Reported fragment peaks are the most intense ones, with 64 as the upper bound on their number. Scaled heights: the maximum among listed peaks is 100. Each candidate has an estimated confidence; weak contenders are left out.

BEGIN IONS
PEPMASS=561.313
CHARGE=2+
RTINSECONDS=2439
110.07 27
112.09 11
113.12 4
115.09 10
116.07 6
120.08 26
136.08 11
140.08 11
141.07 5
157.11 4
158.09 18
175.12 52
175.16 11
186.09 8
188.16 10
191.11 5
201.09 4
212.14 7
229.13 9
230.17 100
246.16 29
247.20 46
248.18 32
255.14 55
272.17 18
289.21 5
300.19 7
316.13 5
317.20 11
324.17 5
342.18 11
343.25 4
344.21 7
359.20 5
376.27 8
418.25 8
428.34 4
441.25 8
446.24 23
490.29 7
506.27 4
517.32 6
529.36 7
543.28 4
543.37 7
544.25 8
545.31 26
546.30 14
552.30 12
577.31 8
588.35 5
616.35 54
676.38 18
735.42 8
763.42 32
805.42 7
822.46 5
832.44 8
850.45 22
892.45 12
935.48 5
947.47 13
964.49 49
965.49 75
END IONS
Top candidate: [TMT6plex]-SEVAFSPR [0.99]
Theoretical neutral mass: 1120.6080 Da | Share of listed intensity explained: 54% | Bond coverage: 7 of 7 | Protein's organism: Plasmodium falciparum | Observed mass: 1120.611 Da | Cleavage: one end was not made by the enzyme | Order not fixed by the main ion series: none
Fragment assignments:
immonium R-NH3 112.09
immonium F 120.08
y1-H2O 157.11
y1-NH3 158.09
y1 175.12
cleaved tag 230.17
y2-NH3 255.14
y2 272.17
a1 289.21
b1 317.20
y3-NH3 342.18
y3 359.20
a2 418.25
b2 446.24
y4 506.27
a3 517.32
b3 545.31
prec-H2O++ 552.30
y5 577.31
a4 588.35
b4 616.35
y6 676.38
a5 735.42
b5 763.42
y7 805.42
a6 822.46
b6-H2O 832.44
b6 850.45

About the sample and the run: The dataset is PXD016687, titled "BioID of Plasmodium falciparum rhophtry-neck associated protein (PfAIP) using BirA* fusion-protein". The specimen is from Plasmodium falciparum. The study characterises the rhoptry protein ARO and its interacting protein AIP in Plasmodium falciparum and their role in red blood cell invasion. Proximity biotinylation (DiQ-BioID) was used: parasites expressing PfAIP-2xFKBP-GFP and a mCherry-FRB-BirA* ligase were split into rapalog-treated and untreated cultures, biotinylated proteins were enriched and compared by TMT labelling. Experimental condition: material: schizont-infected erythrocytes; genotype: PfAIP-2xFKBP-GFP with mCherry-FRB-BirA* ligase; extract: streptavidin enrichment of biotinylated proteins; method: TMT labelling, nanoLC-MS/MS Q Exactive Plus, positive DDA; mixed samples: rapalog-treated and untreated. Proteolytic enzyme: trypsin.